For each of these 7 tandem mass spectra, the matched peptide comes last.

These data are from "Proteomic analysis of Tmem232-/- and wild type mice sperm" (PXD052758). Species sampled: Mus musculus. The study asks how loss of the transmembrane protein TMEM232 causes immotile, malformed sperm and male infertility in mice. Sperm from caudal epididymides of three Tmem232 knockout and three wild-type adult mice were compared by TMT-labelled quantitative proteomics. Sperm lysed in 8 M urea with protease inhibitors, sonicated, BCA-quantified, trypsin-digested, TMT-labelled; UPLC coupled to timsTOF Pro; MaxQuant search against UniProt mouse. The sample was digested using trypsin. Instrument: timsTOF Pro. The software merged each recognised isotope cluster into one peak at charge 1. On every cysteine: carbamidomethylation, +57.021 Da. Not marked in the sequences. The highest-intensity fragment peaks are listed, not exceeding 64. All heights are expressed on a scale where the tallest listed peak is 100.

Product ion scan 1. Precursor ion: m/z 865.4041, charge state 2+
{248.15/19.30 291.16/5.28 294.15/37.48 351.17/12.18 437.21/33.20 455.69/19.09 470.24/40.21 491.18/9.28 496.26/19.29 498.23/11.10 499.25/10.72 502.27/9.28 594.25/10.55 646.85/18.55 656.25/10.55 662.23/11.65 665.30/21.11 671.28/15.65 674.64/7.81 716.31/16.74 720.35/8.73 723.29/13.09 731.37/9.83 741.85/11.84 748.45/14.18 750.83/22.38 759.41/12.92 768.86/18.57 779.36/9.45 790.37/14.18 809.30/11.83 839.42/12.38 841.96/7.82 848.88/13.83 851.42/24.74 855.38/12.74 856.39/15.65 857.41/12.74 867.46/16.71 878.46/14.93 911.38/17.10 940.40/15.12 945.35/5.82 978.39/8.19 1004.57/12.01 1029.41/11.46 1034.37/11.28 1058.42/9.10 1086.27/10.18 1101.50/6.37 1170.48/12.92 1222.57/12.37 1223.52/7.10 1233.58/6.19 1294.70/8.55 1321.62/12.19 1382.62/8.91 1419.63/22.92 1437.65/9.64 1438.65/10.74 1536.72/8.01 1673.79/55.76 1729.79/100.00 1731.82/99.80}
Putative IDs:
1) GHVGFMSYDNNFLTK (confidence 90%)
Peak annotations:
{248.15/19.30 [?] 291.16/5.28 [?] 294.15/37.48 [b3] 351.17/12.18 [b4] 437.21/33.20 [?] 455.69/19.09 [?] 470.24/40.21 [a5] 491.18/9.28 [?] 496.26/19.29 [?] 498.23/11.10 [b5] 499.25/10.72 [?] 502.27/9.28 [?] 594.25/10.55 [?] 646.85/18.55 [?] 656.25/10.55 [?] 662.23/11.65 [?] 665.30/21.11 [?] 671.28/15.65 [?] 674.64/7.81 [?] 716.31/16.74 [b7] 720.35/8.73 [?] 723.29/13.09 [?] 731.37/9.83 [?] 741.85/11.84 [?] 748.45/14.18 [?] 750.83/22.38 [?] 759.41/12.92 [?] 768.86/18.57 [?] 779.36/9.45 [?] 790.37/14.18 [?] 809.30/11.83 [?] 839.42/12.38 [?] 841.96/7.82 [?] 848.88/13.83 [?] 851.42/24.74 [y7] 855.38/12.74 [?] 856.39/15.65 [parent-H2O++] 857.41/12.74 [?] 867.46/16.71 [?] 878.46/14.93 [?] 911.38/17.10 [?] 940.40/15.12 [?] 945.35/5.82 [?] 978.39/8.19 [?] 1004.57/12.01 [?] 1029.41/11.46 [?] 1034.37/11.28 [?] 1058.42/9.10 [?] 1086.27/10.18 [?] 1101.50/6.37 [y9] 1170.48/12.92 [?] 1222.57/12.37 [?] 1223.52/7.10 [?] 1233.58/6.19 [?] 1294.70/8.55 [?] 1321.62/12.19 [?] 1382.62/8.91 [?] 1419.63/22.92 [y12-NH3] 1437.65/9.64 [?] 1438.65/10.74 [?] 1536.72/8.01 [?] 1673.79/55.76 [?] 1729.79/100.00 [parent] 1731.82/99.80 [?]}

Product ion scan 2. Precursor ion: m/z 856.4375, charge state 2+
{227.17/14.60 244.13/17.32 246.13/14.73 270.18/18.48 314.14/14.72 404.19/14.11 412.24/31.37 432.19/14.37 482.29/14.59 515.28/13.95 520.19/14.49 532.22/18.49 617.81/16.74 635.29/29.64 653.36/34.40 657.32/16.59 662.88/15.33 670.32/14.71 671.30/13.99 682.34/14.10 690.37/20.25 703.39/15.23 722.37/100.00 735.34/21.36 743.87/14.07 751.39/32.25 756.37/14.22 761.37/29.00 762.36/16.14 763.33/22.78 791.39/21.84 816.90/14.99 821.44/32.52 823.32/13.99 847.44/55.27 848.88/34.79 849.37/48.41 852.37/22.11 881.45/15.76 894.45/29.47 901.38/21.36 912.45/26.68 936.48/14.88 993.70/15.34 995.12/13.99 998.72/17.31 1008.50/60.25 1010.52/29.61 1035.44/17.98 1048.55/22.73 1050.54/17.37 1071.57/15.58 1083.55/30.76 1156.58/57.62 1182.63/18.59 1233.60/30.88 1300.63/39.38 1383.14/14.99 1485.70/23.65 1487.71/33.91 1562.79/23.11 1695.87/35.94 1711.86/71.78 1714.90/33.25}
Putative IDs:
1) ILGQGSFGMVFEAIDK (confidence 90%)
Peak annotations:
{227.17/14.60 [?] 244.13/17.32 [y2-H2O] 246.13/14.73 [?] 270.18/18.48 [?] 314.14/14.72 [?] 404.19/14.11 [?] 412.24/31.37 [?] 432.19/14.37 [?] 482.29/14.59 [?] 515.28/13.95 [?] 520.19/14.49 [?] 532.22/18.49 [?] 617.81/16.74 [?] 635.29/29.64 [?] 653.36/34.40 [?] 657.32/16.59 [?] 662.88/15.33 [?] 670.32/14.71 [?] 671.30/13.99 [?] 682.34/14.10 [?] 690.37/20.25 [?] 703.39/15.23 [b7] 722.37/100.00 [y6] 735.34/21.36 [?] 743.87/14.07 [?] 751.39/32.25 [?] 756.37/14.22 [?] 761.37/29.00 [?] 762.36/16.14 [?] 763.33/22.78 [?] 791.39/21.84 [y15-NH3++] 816.90/14.99 [?] 821.44/32.52 [y7] 823.32/13.99 [?] 847.44/55.27 [parent-H2O++] 848.88/34.79 [?] 849.37/48.41 [?] 852.37/22.11 [?] 881.45/15.76 [?] 894.45/29.47 [?] 901.38/21.36 [?] 912.45/26.68 [?] 936.48/14.88 [?] 993.70/15.34 [?] 995.12/13.99 [?] 998.72/17.31 [?] 1008.50/60.25 [?] 1010.52/29.61 [?] 1035.44/17.98 [?] 1048.55/22.73 [?] 1050.54/17.37 [?] 1071.57/15.58 [?] 1083.55/30.76 [?] 1156.58/57.62 [y10] 1182.63/18.59 [?] 1233.60/30.88 [?] 1300.63/39.38 [y12] 1383.14/14.99 [?] 1485.70/23.65 [y14] 1487.71/33.91 [?] 1562.79/23.11 [?] 1695.87/35.94 [?] 1711.86/71.78 [?] 1714.90/33.25 [?]}

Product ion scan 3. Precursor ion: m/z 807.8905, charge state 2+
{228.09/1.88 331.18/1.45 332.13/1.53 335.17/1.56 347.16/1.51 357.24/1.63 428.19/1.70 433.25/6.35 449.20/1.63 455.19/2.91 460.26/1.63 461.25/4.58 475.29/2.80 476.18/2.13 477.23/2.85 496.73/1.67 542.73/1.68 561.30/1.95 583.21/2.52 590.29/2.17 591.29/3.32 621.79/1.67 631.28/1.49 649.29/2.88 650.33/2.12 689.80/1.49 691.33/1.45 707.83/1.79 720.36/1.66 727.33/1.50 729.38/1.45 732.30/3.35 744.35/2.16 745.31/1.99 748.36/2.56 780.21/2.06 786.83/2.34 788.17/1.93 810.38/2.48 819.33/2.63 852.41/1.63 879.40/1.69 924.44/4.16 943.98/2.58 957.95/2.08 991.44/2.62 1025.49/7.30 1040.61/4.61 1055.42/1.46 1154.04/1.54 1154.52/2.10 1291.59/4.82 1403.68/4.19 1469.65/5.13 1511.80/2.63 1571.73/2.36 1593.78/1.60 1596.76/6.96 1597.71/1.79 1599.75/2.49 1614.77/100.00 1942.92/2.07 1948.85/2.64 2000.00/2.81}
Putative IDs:
1) [-17.0265]-QVLHETGFSTELDR (confidence 90%)
Peak annotations:
{228.09/1.88 [?] 331.18/1.45 [?] 332.13/1.53 [?] 335.17/1.56 [?] 347.16/1.51 [?] 357.24/1.63 [?] 428.19/1.70 [?] 433.25/6.35 [a4] 449.20/1.63 [?] 455.19/2.91 [?] 460.26/1.63 [?] 461.25/4.58 [b4] 475.29/2.80 [?] 476.18/2.13 [?] 477.23/2.85 [?] 496.73/1.67 [?] 542.73/1.68 [?] 561.30/1.95 [?] 583.21/2.52 [?] 590.29/2.17 [b5] 591.29/3.32 [?] 621.79/1.67 [?] 631.28/1.49 [?] 649.29/2.88 [?] 650.33/2.12 [?] 689.80/1.49 [?] 691.33/1.45 [b6] 707.83/1.79 [?] 720.36/1.66 [y6] 727.33/1.50 [?] 729.38/1.45 [?] 732.30/3.35 [?] 744.35/2.16 [?] 745.31/1.99 [?] 748.36/2.56 [b7] 780.21/2.06 [?] 786.83/2.34 [?] 788.17/1.93 [?] 810.38/2.48 [?] 819.33/2.63 [?] 852.41/1.63 [?] 879.40/1.69 [?] 924.44/4.16 [y8] 943.98/2.58 [?] 957.95/2.08 [?] 991.44/2.62 [?] 1025.49/7.30 [y9] 1040.61/4.61 [?] 1055.42/1.46 [?] 1154.04/1.54 [?] 1154.52/2.10 [y10] 1291.59/4.82 [y11] 1403.68/4.19 [?] 1469.65/5.13 [?] 1511.80/2.63 [?] 1571.73/2.36 [?] 1593.78/1.60 [?] 1596.76/6.96 [?] 1597.71/1.79 [?] 1599.75/2.49 [?] 1614.77/100.00 [parent] 1942.92/2.07 [?] 1948.85/2.64 [?] 2000.00/2.81 [?]}

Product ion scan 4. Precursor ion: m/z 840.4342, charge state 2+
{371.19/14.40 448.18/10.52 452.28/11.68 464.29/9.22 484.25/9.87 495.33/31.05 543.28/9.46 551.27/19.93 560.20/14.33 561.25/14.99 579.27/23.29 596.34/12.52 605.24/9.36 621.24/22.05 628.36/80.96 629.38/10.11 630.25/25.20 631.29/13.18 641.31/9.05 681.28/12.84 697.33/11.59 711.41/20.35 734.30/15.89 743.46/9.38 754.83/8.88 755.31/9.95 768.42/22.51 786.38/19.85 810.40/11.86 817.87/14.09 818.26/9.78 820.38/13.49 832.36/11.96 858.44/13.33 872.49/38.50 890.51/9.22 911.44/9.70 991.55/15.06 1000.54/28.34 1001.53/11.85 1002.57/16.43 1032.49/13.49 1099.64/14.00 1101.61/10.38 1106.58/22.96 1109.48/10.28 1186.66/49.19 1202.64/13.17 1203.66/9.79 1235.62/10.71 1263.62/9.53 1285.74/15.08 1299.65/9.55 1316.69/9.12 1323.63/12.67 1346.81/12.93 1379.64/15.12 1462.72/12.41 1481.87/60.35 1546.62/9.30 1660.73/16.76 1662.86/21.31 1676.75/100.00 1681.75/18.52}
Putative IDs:
1) SLYNTTQMLPVEGVK (confidence 90%)
Peak annotations:
{371.19/14.40 [?] 448.18/10.52 [?] 452.28/11.68 [?] 464.29/9.22 [?] 484.25/9.87 [?] 495.33/31.05 [?] 543.28/9.46 [?] 551.27/19.93 [?] 560.20/14.33 [?] 561.25/14.99 [?] 579.27/23.29 [b5] 596.34/12.52 [?] 605.24/9.36 [?] 621.24/22.05 [?] 628.36/80.96 [y6] 629.38/10.11 [?] 630.25/25.20 [?] 631.29/13.18 [?] 641.31/9.05 [?] 681.28/12.84 [?] 697.33/11.59 [?] 711.41/20.35 [?] 734.30/15.89 [?] 743.46/9.38 [?] 754.83/8.88 [?] 755.31/9.95 [?] 768.42/22.51 [?] 786.38/19.85 [?] 810.40/11.86 [?] 817.87/14.09 [?] 818.26/9.78 [?] 820.38/13.49 [?] 832.36/11.96 [?] 858.44/13.33 [?] 872.49/38.50 [y8] 890.51/9.22 [?] 911.44/9.70 [?] 991.55/15.06 [?] 1000.54/28.34 [y9] 1001.53/11.85 [?] 1002.57/16.43 [?] 1032.49/13.49 [?] 1099.64/14.00 [?] 1101.61/10.38 [y10] 1106.58/22.96 [?] 1109.48/10.28 [?] 1186.66/49.19 [?] 1202.64/13.17 [y11] 1203.66/9.79 [?] 1235.62/10.71 [?] 1263.62/9.53 [?] 1285.74/15.08 [?] 1299.65/9.55 [y12-NH3] 1316.69/9.12 [y12] 1323.63/12.67 [?] 1346.81/12.93 [?] 1379.64/15.12 [?] 1462.72/12.41 [y13-NH3] 1481.87/60.35 [?] 1546.62/9.30 [?] 1660.73/16.76 [?] 1662.86/21.31 [?] 1676.75/100.00 [?] 1681.75/18.52 [?]}

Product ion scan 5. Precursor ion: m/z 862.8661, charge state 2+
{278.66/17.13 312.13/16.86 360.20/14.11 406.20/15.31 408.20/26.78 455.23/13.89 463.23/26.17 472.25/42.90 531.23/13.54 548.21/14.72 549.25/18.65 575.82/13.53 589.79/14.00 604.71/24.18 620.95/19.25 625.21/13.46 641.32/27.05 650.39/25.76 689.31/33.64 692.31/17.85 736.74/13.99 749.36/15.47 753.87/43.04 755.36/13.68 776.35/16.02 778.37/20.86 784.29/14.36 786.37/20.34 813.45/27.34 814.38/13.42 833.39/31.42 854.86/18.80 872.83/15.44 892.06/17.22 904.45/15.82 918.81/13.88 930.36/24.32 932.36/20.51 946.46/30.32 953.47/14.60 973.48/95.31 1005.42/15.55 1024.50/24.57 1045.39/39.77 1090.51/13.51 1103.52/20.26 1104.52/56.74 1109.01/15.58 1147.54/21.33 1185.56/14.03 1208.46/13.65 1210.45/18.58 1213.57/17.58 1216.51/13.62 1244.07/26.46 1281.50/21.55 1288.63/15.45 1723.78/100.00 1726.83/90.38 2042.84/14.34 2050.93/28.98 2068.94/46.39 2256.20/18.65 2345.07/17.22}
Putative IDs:
1) GLFQAYDFCCANMK (confidence 90%)
Peak annotations:
{278.66/17.13 [?] 312.13/16.86 [?] 360.20/14.11 [?] 406.20/15.31 [?] 408.20/26.78 [?] 455.23/13.89 [?] 463.23/26.17 [y4] 472.25/42.90 [?] 531.23/13.54 [?] 548.21/14.72 [?] 549.25/18.65 [?] 575.82/13.53 [?] 589.79/14.00 [?] 604.71/24.18 [?] 620.95/19.25 [?] 625.21/13.46 [?] 641.32/27.05 [?] 650.39/25.76 [?] 689.31/33.64 [?] 692.31/17.85 [?] 736.74/13.99 [?] 749.36/15.47 [?] 753.87/43.04 [?] 755.36/13.68 [?] 776.35/16.02 [?] 778.37/20.86 [?] 784.29/14.36 [?] 786.37/20.34 [?] 813.45/27.34 [?] 814.38/13.42 [?] 833.39/31.42 [?] 854.86/18.80 [?] 872.83/15.44 [?] 892.06/17.22 [?] 904.45/15.82 [?] 918.81/13.88 [?] 930.36/24.32 [y7] 932.36/20.51 [?] 946.46/30.32 [?] 953.47/14.60 [?] 973.48/95.31 [?] 1005.42/15.55 [?] 1024.50/24.57 [?] 1045.39/39.77 [y8] 1090.51/13.51 [?] 1103.52/20.26 [?] 1104.52/56.74 [?] 1109.01/15.58 [?] 1147.54/21.33 [?] 1185.56/14.03 [?] 1208.46/13.65 [y9] 1210.45/18.58 [?] 1213.57/17.58 [?] 1216.51/13.62 [?] 1244.07/26.46 [?] 1281.50/21.55 [?] 1288.63/15.45 [?] 1723.78/100.00 [?] 1726.83/90.38 [?] 2042.84/14.34 [?] 2050.93/28.98 [?] 2068.94/46.39 [?] 2256.20/18.65 [?] 2345.07/17.22 [?]}

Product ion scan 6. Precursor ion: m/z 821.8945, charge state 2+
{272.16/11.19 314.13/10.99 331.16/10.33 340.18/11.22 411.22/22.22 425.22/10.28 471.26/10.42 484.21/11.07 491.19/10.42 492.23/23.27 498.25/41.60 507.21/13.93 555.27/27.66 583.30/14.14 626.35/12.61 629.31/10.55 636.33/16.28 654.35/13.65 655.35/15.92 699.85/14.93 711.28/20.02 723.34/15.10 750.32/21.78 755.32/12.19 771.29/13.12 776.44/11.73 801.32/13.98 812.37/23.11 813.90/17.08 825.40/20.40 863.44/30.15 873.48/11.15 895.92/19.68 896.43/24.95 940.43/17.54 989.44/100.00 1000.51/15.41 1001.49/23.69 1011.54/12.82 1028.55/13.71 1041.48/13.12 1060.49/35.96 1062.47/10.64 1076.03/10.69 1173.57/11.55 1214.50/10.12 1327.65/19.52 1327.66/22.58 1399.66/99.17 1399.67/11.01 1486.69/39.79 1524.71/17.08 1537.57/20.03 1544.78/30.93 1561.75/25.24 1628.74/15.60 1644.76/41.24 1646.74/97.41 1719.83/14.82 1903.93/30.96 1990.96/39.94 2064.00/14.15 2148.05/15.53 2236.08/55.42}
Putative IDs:
1) GVSPELAPAAEEEESK (confidence 90%)
Peak annotations:
{272.16/11.19 [?] 314.13/10.99 [internal SPE] 331.16/10.33 [?] 340.18/11.22 [?] 411.22/22.22 [?] 425.22/10.28 [?] 471.26/10.42 [?] 484.21/11.07 [?] 491.19/10.42 [?] 492.23/23.27 [y4] 498.25/41.60 [?] 507.21/13.93 [?] 555.27/27.66 [?] 583.30/14.14 [b6] 626.35/12.61 [?] 629.31/10.55 [?] 636.33/16.28 [b7-H2O] 654.35/13.65 [b7] 655.35/15.92 [?] 699.85/14.93 [?] 711.28/20.02 [?] 723.34/15.10 [?] 750.32/21.78 [y6] 755.32/12.19 [?] 771.29/13.12 [?] 776.44/11.73 [?] 801.32/13.98 [?] 812.37/23.11 [?] 813.90/17.08 [?] 825.40/20.40 [?] 863.44/30.15 [?] 873.48/11.15 [?] 895.92/19.68 [?] 896.43/24.95 [?] 940.43/17.54 [?] 989.44/100.00 [y9] 1000.51/15.41 [?] 1001.49/23.69 [?] 1011.54/12.82 [?] 1028.55/13.71 [?] 1041.48/13.12 [?] 1060.49/35.96 [y10] 1062.47/10.64 [?] 1076.03/10.69 [?] 1173.57/11.55 [y11] 1214.50/10.12 [?] 1327.65/19.52 [?] 1327.66/22.58 [?] 1399.66/99.17 [y13] 1399.67/11.01 [?] 1486.69/39.79 [y14] 1524.71/17.08 [?] 1537.57/20.03 [?] 1544.78/30.93 [?] 1561.75/25.24 [?] 1628.74/15.60 [?] 1644.76/41.24 [?] 1646.74/97.41 [?] 1719.83/14.82 [?] 1903.93/30.96 [?] 1990.96/39.94 [?] 2064.00/14.15 [?] 2148.05/15.53 [?] 2236.08/55.42 [?]}

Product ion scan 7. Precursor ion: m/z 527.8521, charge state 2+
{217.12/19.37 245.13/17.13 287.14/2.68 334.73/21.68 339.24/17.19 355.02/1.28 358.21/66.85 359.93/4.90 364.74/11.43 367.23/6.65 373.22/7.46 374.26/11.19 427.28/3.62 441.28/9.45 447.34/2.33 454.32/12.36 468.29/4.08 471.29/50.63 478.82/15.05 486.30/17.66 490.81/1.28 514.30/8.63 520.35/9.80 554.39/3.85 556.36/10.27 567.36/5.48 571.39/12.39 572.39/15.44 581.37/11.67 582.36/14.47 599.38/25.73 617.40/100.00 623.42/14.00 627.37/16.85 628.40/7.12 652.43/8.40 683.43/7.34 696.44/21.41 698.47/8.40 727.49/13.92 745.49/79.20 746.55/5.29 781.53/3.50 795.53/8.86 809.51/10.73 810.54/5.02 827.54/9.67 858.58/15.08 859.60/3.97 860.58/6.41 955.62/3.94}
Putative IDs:
1) VPIKPFLLK (confidence 99%)
Peak annotations:
{217.12/19.37 [?] 245.13/17.13 [?] 287.14/2.68 [?] 334.73/21.68 [?] 339.24/17.19 [internal PIK] 355.02/1.28 [?] 358.21/66.85 [internal PFL] 359.93/4.90 [?] 364.74/11.43 [y6-NH3++] 367.23/6.65 [?] 373.22/7.46 [internal KPF] 374.26/11.19 [?] 427.28/3.62 [?] 441.28/9.45 [?] 447.34/2.33 [?] 454.32/12.36 [?] 468.29/4.08 [?] 471.29/50.63 [internal PFLL] 478.82/15.05 [?] 486.30/17.66 [internal IKPF] 490.81/1.28 [?] 514.30/8.63 [?] 520.35/9.80 [y4] 554.39/3.85 [?] 556.36/10.27 [?] 567.36/5.48 [?] 571.39/12.39 [?] 572.39/15.44 [?] 581.37/11.67 [?] 582.36/14.47 [?] 599.38/25.73 [?] 617.40/100.00 [y5] 623.42/14.00 [?] 627.37/16.85 [?] 628.40/7.12 [?] 652.43/8.40 [?] 683.43/7.34 [?] 696.44/21.41 [internal PIKPFL] 698.47/8.40 [?] 727.49/13.92 [?] 745.49/79.20 [y6] 746.55/5.29 [?] 781.53/3.50 [?] 795.53/8.86 [b7] 809.51/10.73 [?] 810.54/5.02 [?] 827.54/9.67 [?] 858.58/15.08 [y7] 859.60/3.97 [?] 860.58/6.41 [?] 955.62/3.94 [y8]}